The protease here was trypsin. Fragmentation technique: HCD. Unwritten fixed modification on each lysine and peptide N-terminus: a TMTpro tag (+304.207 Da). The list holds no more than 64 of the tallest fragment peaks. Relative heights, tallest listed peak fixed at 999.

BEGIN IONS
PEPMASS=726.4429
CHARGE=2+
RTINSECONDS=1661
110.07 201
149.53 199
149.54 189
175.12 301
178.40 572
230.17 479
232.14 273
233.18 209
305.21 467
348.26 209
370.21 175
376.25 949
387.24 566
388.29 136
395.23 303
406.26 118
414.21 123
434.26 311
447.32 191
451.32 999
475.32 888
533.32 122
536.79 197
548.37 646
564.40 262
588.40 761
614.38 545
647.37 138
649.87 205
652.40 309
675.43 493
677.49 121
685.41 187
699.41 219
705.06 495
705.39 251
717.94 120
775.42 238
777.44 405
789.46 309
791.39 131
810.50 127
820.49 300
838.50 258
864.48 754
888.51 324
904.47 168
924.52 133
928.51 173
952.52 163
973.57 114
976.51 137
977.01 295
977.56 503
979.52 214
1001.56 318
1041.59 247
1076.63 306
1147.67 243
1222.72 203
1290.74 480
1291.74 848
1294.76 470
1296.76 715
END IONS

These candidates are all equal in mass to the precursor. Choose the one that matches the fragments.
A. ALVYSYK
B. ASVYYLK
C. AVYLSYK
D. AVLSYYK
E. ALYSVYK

It is D, AVLSYYK.

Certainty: 99%
Fragment matches: tag ion = 305.21; a1 = 348.26; b1 = 376.25; a2 = 447.32; y1 = 451.32; b2 = 475.32; b3 = 588.40; y2 = 614.38; b4 = 675.43; y3 = 777.44; a5 = 810.50; b5-H2O = 820.49; b5 = 838.50; y4 = 864.48; a6 = 973.57; y5 = 977.56; b6 = 1001.56; y6 = 1076.63